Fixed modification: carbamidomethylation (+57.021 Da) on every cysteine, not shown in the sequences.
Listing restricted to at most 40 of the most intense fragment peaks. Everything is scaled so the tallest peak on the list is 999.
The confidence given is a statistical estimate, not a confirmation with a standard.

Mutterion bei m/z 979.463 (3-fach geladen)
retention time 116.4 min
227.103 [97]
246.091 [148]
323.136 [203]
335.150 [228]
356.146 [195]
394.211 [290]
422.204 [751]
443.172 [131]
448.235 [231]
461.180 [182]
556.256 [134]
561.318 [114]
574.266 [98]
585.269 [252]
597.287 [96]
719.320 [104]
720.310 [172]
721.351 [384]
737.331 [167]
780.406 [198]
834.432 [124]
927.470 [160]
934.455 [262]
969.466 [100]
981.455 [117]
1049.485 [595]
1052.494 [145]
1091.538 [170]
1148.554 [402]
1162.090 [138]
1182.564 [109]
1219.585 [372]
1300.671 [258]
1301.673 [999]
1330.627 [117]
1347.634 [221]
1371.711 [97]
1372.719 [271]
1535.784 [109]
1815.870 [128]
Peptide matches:
1. NMNTLYPDATPEELQAVDNVCIICR [very high, 99%]
Modifications: only the fixed ones | Calculated monoisotopic mass: 2935.3514 Da | Bond coverage: 14 of 24 | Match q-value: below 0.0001 | Protein's organism: Mus musculus
Peak labels: int(PE) (227.103), b2 (246.091), y2 (335.150), int(PEE) (356.146), b4-H2O (443.172), y3 (448.235), b4 (461.180), b5-H2O (556.256), y4 (561.318), b5 (574.266), int(PEELQ) (597.287), b6-H2O (719.320), b6-NH3 (720.310), y5 (721.351), b6 (737.331), y7 (934.455), y8 (1049.485), y9 (1148.554), y10 (1219.585), y11-NH3 (1330.627), y11 (1347.634), y15 (1815.870)

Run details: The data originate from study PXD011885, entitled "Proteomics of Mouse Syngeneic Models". Species of origin: Mus musculus. Experimental condition: strain: A20; tumor type: B cell lymphoma; extract: membrane-enriched fraction. The digesting enzyme was trypsin. Run on Q Exactive, fragmented with HCD.